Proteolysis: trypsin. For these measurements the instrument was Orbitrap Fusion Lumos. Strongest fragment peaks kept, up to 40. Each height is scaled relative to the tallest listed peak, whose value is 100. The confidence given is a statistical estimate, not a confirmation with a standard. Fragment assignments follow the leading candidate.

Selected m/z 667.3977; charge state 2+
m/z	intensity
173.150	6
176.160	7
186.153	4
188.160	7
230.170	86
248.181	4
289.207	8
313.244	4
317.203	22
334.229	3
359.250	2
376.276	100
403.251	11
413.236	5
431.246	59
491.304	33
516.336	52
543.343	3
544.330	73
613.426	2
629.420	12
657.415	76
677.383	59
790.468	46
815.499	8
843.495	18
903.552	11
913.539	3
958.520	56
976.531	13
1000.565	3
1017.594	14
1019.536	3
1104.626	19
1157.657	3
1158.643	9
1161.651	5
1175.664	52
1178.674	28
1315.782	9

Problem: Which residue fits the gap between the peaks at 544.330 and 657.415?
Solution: Between the peaks lies a gap of 113.085, matching leucine or isoleucine (L/I), for which the residue mass is 113.084.

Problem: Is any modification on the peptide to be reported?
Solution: Yes (a TMT 6/10/11-plex tag on the N-terminus and a TMT 6/10/11-plex tag on K7).

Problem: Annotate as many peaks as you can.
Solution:
376.276	y(1) +K[+229.1629]
491.304	y(2) +D
677.383	y(3) +W
790.468	y(4) +L
903.552	y(5) +I
1017.594	y(6) +N
317.203	b(1) +[+229.1629]-S
431.246	b(2) +N
544.330	b(3) +I
657.415	b(4) +L
843.495	b(5) +W
958.520	b(6) +D
359.250	y(1)-NH3
1000.565	y(6)-NH3
413.236	b(2)-H2O
289.207	a(1)
403.251	a(2)
516.336	a(3)
629.420	a(4)
815.499	a(5)
230.170	intact tag

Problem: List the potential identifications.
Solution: [+229.1629]-SNILWDK[+229.1629] (confidence 99%)

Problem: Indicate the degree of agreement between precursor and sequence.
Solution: With a calculated m/z of 667.3976, the error comes to +0.1 ppm.

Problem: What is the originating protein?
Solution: Occludin (OCLN, Q28269), residues 276 to 282; it is shared, with other genes numbering 1.

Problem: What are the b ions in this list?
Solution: b1, b2, b3, b4, b5 and b6.

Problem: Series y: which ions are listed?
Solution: y1, y2, y3, y4, y5 and y6.